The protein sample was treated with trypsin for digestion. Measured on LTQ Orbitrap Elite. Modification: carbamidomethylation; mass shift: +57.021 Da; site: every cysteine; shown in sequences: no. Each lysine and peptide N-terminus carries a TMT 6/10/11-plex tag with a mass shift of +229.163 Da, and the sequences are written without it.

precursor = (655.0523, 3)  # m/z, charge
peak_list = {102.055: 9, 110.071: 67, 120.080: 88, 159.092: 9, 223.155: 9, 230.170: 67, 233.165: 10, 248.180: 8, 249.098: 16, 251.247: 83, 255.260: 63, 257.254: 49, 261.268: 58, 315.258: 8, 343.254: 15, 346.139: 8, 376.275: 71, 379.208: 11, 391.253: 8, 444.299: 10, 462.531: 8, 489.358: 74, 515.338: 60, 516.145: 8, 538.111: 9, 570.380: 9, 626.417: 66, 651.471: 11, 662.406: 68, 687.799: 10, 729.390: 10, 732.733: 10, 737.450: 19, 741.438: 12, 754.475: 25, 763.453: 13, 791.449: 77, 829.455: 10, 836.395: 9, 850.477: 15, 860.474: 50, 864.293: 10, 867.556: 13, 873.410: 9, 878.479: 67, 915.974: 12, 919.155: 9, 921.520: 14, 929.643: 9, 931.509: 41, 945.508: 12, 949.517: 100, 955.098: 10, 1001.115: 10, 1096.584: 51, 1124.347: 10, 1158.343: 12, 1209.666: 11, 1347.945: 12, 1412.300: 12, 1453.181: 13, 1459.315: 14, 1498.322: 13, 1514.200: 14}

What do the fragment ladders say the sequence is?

The precursor ion (m/z 655.0523, charge 3+) has a neutral mass of 1962.135 Da.

In the y series, reading runs from the C-terminus and begins at water plus a proton (19.018):
y1 376.275: +357.257 = K(+229.16)
y2 489.358: +113.083 = L/I
y3 626.417: +137.059 = H
y4 754.475: +128.058 = Q
y5 867.556: +113.081 = L/I
Beyond the last y ion, up to the whole peptide (MH+): 1095.59 = residues not identified by this step

Beginning at a proton (1.007), read the b ions from the N-terminus:
b1 343.254: +342.247 = L/I with the terminal +229.16
b2 444.299: +101.045 = T
b3 515.338: +71.039 = A
b4 662.406: +147.068 = F
b5 791.449: +129.043 = E
b6 878.479: +87.030 = S
b7 949.517: +71.038 = A
b8 1096.584: +147.067 = F
b9 1209.666: +113.082 = L/I

With a calculated mass of 1962.134 Da, ITAFESAFLQHIK is the matched peptide. The mass differences alone cannot distinguish L from I.

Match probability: 0.99
Labelled peaks:
b7: 949.517
immonium F: 120.080
b5: 791.449
y2: 489.358
y1: 376.275
b4: 662.406
b6: 878.479
immonium H: 110.071
tag ion: 230.170
y3: 626.417
b3: 515.338
b8: 1096.584
b6-H2O: 860.474
b7-H2O: 931.509
y4: 754.475
y4-NH3: 737.450
b1: 343.254
a7: 921.520
a5: 763.453
y5: 867.556
b9: 1209.666
int LQH: 379.208
b2: 444.299
immonium E: 102.055
a1: 315.258